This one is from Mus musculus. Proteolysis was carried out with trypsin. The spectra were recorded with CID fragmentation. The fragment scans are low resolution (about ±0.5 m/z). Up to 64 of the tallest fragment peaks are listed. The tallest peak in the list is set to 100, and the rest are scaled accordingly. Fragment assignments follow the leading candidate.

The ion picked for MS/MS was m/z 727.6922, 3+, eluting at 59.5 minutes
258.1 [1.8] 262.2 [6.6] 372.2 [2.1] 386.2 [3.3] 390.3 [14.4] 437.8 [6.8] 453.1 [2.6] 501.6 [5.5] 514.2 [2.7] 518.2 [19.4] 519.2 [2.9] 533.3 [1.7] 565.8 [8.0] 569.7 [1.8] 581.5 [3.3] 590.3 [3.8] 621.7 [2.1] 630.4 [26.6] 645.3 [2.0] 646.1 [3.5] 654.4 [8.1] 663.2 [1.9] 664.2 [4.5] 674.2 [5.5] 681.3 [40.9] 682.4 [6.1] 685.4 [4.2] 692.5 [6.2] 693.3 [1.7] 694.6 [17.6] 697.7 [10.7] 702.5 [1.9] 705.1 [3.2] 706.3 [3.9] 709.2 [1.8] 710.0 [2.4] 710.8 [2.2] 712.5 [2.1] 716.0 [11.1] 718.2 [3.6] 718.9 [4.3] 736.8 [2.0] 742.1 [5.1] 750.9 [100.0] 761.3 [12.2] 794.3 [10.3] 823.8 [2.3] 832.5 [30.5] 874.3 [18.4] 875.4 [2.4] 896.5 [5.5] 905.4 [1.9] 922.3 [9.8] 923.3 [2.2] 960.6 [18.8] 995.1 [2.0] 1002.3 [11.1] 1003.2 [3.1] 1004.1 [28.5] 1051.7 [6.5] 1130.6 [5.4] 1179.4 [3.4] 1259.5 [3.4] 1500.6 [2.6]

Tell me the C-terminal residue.
The residue is arginine (R).

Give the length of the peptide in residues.
It contains 16 residues.

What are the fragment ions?
262.2 [y2], 372.2 [y3-H2O], 390.3 [y3], 518.2 [y4], 519.2 [y4 M+1], 565.8 [b8++], 590.3 [y9++], 630.4 [b9++], 645.3 [y10-H2O++], 654.4 [y10++], 664.2 [y5-NH3], 681.3 [y5], 682.4 [y5 M+1], 685.4 [b10-H2O++], 694.6 [b10++], 710.8 [y11++], 750.9 [b11++], 761.3 [b5], 794.3 [y6], 832.5 [b12++], 874.3 [b6], 875.4 [b6 M+1], 896.5 [b13++], 922.3 [y7], 923.3 [y7 M+1], 960.6 [b14++], 995.1 [b15-H2O++], 1002.3 [b7], 1003.2 [b7 M+1], 1004.1 [b15++], 1130.6 [b8], 1179.4 [y9], 1259.5 [b9], 1500.6 [b11]

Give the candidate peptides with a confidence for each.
{"[TMT6plex]-AEDSEIQQEQIYQQSR": 0.99}

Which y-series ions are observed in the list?
y2, y3, y4, y5, y6, y7, y9, y10 and y11.

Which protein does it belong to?
UPF0449 protein C19orf25 homolog (Q9D7E4), residues 52 to 67.

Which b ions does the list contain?
b5, b6, b7, b8, b9, b10, b11, b12, b13, b14 and b15.